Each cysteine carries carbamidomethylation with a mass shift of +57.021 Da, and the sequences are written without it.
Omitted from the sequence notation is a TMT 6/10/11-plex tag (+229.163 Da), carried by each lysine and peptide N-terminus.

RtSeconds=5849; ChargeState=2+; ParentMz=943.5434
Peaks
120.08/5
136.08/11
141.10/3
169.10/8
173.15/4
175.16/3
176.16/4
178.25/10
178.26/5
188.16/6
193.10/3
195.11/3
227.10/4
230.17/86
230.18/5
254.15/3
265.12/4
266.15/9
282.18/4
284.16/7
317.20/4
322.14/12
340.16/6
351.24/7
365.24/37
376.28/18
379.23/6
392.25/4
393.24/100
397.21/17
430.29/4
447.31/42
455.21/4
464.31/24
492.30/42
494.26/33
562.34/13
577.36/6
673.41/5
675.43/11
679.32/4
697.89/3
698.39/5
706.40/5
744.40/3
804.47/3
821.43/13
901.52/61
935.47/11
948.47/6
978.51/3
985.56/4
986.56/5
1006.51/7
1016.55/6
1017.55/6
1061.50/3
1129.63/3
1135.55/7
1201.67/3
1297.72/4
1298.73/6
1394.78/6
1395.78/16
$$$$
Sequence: YVPPALDPEIDAK (prob. 0.99)
Mods: only the fixed ones
Error: +6.4 ppm
Intensity explained: 76%
Backbone bonds with an ion: 11 of 12
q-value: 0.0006
Species: Desulfitobacterium hafniense
Termini: one end was not made by the enzyme
Residues whose order the peaks leave open: P4-A5
Identified fragments:
* 393.24 = b1
* 230.17 = intact tag
* 901.52 = y6
* 447.31 = y2
* 492.30 = b2
* 365.24 = a1
* 494.26 = int. PPALD
* 464.31 = a2
* 376.28 = y1
* 397.21 = int. PALD
* 562.34 = y3
* 675.43 = y4
* 136.08 = imm Y
* 266.15 = int. PPA
* 169.10 = int. PA
* 1298.73 = y10 M+1
* 379.23 = int. PPAL
* 1394.78 = y11
* 1017.55 = y7 M+1
* 1016.55 = y7
* 698.39 = y11²⁺ M+1
* 227.10 = int. PE
* 282.18 = int. PAL
* 430.29 = y2-NH3
* 455.21 = int. LDPE
* 1297.72 = y10
* 985.56 = b7
* 195.11 = int. PP
* 141.10 = int. PA-CO
* 697.89 = y11²⁺
* 1129.63 = y8
* 804.47 = y5

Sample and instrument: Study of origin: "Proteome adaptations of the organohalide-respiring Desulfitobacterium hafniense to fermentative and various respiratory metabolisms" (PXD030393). Sample from Desulfitobacterium hafniense DCB-2. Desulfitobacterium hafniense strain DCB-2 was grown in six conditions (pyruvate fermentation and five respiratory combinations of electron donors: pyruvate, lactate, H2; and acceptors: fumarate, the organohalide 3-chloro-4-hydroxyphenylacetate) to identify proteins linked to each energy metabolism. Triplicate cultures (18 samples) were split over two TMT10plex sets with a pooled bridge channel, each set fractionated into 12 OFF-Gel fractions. Sample details: strain: DCB-2; material: cells; extract: OFF-Gel peptide fraction; fraction: 01. Protein digestion was performed with trypsin. Peptides were fragmented with HCD and the spectra were recorded on Orbitrap Fusion Lumos.